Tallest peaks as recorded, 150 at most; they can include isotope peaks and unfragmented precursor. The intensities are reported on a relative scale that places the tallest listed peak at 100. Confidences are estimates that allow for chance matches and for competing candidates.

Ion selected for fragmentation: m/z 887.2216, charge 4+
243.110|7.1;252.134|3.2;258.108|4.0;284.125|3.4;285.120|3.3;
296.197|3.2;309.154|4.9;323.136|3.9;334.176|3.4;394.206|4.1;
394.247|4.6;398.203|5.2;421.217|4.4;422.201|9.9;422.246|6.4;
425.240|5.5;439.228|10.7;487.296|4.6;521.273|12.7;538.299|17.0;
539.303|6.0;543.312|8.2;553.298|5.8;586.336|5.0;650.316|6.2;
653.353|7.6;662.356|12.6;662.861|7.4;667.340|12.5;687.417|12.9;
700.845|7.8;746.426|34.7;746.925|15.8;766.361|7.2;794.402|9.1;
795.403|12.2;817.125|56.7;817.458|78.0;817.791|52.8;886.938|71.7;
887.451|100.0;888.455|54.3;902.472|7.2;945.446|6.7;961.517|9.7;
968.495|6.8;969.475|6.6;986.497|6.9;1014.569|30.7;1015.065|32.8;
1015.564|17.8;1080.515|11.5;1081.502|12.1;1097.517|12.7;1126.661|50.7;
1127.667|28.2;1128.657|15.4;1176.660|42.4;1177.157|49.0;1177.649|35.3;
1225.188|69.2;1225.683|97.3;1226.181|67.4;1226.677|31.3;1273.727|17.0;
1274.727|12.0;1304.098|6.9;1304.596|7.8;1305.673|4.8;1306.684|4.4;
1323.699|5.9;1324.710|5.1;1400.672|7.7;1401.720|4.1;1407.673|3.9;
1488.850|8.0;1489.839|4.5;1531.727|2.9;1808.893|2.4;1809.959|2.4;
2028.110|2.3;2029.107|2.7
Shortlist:
#1 QNPVVEQSSQPPGGLPSNQLSKFPTQISLAQLR, 90%
PTMs: none
Calculated mass: 3544.8638 Da
Mass error: -1.8 ppm
Backbone bonds with an ion: 14 of 32
Source protein: Transcription intermediary factor 1-alpha (Trim24, Q64127)
Residues: 437-469
Taxon: Mus musculus
Identified fragments: 243.110: b2 | 252.134: int PPG | 258.108: int EQ | 296.197: int PVV | 309.154: int PPGG | 323.136: b3-NH3 | 421.217: b4-H2O | 422.201: b4-NH3 | 425.240: int PVVE | 439.228: b4 | 487.296: y4 | 521.273: b5-NH3 | 538.299: b5 | 539.303: b5 M+1 | 553.298: int PVVEQ | 650.316: b6-NH3 | 667.340: b6 | 687.417: y6 | 795.403: b7 | 817.125: y23³⁺ | 817.458: y23³⁺ M+1 | 817.791: y23³⁺ M+2 | 969.475: b9 | 1014.569: y18²⁺ | 1015.065: y18²⁺ M+1 | 1015.564: y18²⁺ M+2 | 1080.515: b10-NH3 | 1097.517: b10 | 1126.661: y10 | 1127.667: y10 M+1 | 1176.660: y22²⁺ | 1177.157: y22²⁺ M+1 | 1177.649: y22²⁺ M+2 | 1225.188: y23²⁺ | 1225.683: y23²⁺ M+1 | 1226.181: y23²⁺ M+2 | 1226.677: y23²⁺ M+3 | 1273.727: y11 | 1274.727: y11 M+1 | 1323.699: y25-H2O²⁺ | 1488.850: y13 | 2028.110: y18 | 2029.107: y18 M+1

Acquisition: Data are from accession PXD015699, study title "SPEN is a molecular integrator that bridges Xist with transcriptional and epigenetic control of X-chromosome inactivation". Taxon: Mus musculus. Experimental condition: material: nuclear extract; extract: GFP-trap immunoprecipitate. Cleavage enzyme: trypsin. Note that the data were acquired on Q Exactive HF-X with HCD fragmentation.